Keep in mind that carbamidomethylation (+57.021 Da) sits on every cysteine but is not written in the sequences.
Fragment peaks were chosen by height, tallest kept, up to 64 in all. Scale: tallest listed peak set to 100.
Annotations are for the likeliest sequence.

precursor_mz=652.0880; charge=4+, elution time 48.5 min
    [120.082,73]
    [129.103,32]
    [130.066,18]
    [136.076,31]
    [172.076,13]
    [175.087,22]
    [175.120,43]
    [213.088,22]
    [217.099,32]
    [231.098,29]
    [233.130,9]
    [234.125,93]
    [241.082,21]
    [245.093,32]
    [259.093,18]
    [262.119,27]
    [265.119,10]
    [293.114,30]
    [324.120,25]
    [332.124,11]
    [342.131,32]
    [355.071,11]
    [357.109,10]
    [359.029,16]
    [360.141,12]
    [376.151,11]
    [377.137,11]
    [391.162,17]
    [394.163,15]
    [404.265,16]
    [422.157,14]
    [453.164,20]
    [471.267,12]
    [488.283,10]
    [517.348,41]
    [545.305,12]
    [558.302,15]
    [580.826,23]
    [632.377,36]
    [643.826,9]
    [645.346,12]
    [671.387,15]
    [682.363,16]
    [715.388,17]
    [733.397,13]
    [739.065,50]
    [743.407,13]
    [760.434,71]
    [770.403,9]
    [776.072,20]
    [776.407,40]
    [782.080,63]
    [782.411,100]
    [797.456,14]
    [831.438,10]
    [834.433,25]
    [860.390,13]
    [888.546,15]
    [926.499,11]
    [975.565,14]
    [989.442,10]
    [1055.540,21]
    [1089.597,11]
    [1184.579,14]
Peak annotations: 175.12 y1+; 404.27 y3+; 517.35 y4+; 632.38 y5+; 760.43 y6+; 975.57 y8+; 488.28 y8++; 1089.60 y9+; 545.31 y9++; 580.83 y10++; 645.35 y11++; 682.36 y17+++; 715.39 y18+++; 739.07 y19+++; 782.08 y20+++; 262.12 b2+; 391.16 b3+; 743.41 y6-NH3+; 245.09 b2-NH3+; 234.13 a2+; 231.10 int. EE-CO; 241.08 int. EE-H2O; 259.09 int. EE; 120.08 immonium F; 782.41 y20+++ isotope
What it could be: {"NFEAVLRVEEEEANSKQN[Deamidated]ITKR": "98%"}
Elemental formula: C110H181N33O40
Precursor mass error: +3.3 ppm
Protein match: Transmembrane and coiled-coil domain-containing protein 3 (TMCO3, Q6UWJ1)
Location: 213-234
Neutral mass: 2604.323 Da

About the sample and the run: The sample material stems from Homo sapiens. The peptide ions were fragmented by HCD.